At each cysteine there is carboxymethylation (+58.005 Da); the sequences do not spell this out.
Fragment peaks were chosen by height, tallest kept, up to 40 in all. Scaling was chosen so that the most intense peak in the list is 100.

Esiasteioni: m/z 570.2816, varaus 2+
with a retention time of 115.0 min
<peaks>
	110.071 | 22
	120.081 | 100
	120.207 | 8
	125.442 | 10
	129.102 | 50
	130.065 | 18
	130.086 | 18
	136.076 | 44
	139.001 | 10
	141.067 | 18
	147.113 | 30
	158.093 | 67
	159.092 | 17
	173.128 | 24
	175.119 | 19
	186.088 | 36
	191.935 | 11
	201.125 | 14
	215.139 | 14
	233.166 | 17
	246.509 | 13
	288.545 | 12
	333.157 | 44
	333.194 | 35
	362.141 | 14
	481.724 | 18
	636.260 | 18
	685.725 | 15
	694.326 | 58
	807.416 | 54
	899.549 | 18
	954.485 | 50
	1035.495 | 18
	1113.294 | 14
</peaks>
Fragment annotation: 120.08 = immonium F, 129.10 = y(1)-H2O, 130.09 = y(1)-NH3, 147.11 = y(1), 158.09 = a(2), 159.09 = immonium W, 173.13 = internal-IS-CO, 186.09 = b(2), 201.13 = internal-IS, 333.16 = b(3), 333.19 = y(2), 362.14 = internal-ISC, 694.33 = y(5), 807.42 = y(6), 954.49 = y(7)
Proposed peptide: NAFISCIWK, probability 0.99
Chemical formula: C53H78N12O14S | Precursor error: +0.5 ppm | Backbone bonds with an ion: 5 of 8 | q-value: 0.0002 | Source protein: Exocyst complex component 1 (EXOC1, Q9NV70) | Location: 109-117 | Species: Homo sapiens | Order not shown by the fragments: N1-A2, S5-I7

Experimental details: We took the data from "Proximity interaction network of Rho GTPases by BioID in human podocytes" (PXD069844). Species: Homo sapiens. Doxycycline-induced BirA-Rho GTPase, 50 uM biotin 16 h, RIPA lysis, streptavidin pulldown, gel stacking band, trypsin digestion, nanoLC 3 h gradient, Orbitrap Fusion HCD, Mascot search. The digesting enzyme was trypsin. Instrument of acquisition: Orbitrap Fusion.